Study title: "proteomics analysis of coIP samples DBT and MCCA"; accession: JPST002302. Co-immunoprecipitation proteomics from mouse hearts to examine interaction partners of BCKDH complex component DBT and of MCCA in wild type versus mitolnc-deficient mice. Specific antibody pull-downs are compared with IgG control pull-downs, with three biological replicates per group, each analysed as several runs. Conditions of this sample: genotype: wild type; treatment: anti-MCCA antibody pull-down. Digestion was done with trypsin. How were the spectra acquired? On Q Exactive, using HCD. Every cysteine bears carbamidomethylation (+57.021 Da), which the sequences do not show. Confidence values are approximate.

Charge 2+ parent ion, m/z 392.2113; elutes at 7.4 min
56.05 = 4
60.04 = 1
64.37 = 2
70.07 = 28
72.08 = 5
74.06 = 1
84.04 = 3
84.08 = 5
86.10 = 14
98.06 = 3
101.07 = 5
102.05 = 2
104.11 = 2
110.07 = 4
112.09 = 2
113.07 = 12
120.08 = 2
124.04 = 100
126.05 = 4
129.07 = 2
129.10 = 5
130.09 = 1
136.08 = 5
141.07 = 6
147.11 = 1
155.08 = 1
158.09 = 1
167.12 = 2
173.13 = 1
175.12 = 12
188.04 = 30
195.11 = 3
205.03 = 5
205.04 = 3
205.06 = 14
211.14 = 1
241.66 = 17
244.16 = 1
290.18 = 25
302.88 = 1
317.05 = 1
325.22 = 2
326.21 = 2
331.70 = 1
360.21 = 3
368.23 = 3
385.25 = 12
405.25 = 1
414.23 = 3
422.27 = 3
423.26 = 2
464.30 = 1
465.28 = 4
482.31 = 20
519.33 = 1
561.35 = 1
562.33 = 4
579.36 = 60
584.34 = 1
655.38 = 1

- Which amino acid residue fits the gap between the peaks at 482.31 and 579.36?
  For a gap of 97.05, the match is proline (P), with residue mass 97.05.

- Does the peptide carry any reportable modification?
  Yes, it is modified: oxidation on M2.

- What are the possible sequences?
  GM[Oxidation]PPPLR
Probability: 0.99

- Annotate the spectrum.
  70.07: Imm-P
86.10: Imm-L/I
112.09: Imm-R-NH3
141.07: b2-CH4SO
158.09: y1-NH3
167.12: internal-PP-CO
175.12: y1
195.11: internal-PP
205.06: b2
211.14: internal-PL
241.66: y4²⁺
290.18: y5²⁺
360.21: precursor-CH4SO²⁺
368.23: y3-NH3
385.25: y3
405.25: internal-PPPL
464.30: y4-H2O
465.28: y4-NH3
482.31: y4
562.33: y5-NH3
579.36: y5

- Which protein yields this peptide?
  RNA-binding protein EWS (Ewsr1, Q61545), residues 464 to 470.

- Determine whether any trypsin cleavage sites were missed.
  No missed cleavages.